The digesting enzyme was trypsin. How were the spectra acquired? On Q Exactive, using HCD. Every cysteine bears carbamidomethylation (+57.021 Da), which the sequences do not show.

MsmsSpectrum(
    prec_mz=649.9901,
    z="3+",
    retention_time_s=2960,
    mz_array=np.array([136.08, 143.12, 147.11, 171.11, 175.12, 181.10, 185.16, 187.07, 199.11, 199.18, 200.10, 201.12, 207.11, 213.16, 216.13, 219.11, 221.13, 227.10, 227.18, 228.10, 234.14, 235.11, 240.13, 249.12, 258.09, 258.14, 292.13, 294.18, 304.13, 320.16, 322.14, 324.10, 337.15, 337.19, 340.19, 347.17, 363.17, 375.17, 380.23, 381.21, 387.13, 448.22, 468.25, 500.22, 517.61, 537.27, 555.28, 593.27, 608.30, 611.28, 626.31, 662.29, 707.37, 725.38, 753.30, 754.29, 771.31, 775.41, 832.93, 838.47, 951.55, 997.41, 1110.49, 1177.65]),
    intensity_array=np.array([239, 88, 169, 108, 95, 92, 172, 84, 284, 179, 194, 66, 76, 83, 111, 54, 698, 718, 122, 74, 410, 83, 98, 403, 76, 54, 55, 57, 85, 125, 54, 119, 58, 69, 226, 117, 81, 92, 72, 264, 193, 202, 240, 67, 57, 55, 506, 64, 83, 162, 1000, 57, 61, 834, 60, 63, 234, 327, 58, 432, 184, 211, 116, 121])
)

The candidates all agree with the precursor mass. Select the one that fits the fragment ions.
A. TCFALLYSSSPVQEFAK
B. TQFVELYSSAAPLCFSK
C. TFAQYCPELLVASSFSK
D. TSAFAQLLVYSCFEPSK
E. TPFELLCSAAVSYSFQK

C, i.e. TFAQYCPELLVASSFSK.

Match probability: 0.99
Matched peaks: 136.08 [Y immonium] | 143.12 [internal-VA-CO] | 147.11 [y1] | 171.11 [internal-VA] | 185.16 [internal-LV-CO] | 199.11 [internal-PE-CO] | 199.18 [internal-LL-CO] | 200.10 [internal-AQ] | 207.11 [internal-SF-CO] | 213.16 [internal-LV] | 216.13 [y2-H2O] | 219.11 [internal-FA] | 221.13 [a2] | 227.10 [internal-PE] | 227.18 [internal-LL] | 234.14 [y2] | 235.11 [internal-SF] | 240.13 [internal-VAS-H2O] | 249.12 [b2] | 258.09 [internal-CP] | 258.14 [internal-VAS] | 292.13 [internal-QY] | 304.13 [internal-SSF-H2O] | 320.16 [b3] | 322.14 [internal-SSF] | 324.10 [internal-YC] | 340.19 [internal-PEL] | 347.17 [internal-FAQ] | 363.17 [internal-AQY] | 381.21 [y3] | 387.13 [internal-CPE] | 448.22 [b4] | 468.25 [y4] | 500.22 [internal-CPEL] | 537.27 [y5-H2O] | 555.28 [y5] | 593.27 [b5-H2O] | 608.30 [y6-H2O] | 611.28 [b5] | 626.31 [y6] | 707.37 [y7-H2O] | 725.38 [y7] | 753.30 [b6-H2O] | 754.29 [b6-NH3] | 771.31 [b6] | 838.47 [y8] | 951.55 [y9] | 997.41 [b8] | 1110.49 [b9] | 1177.65 [y11]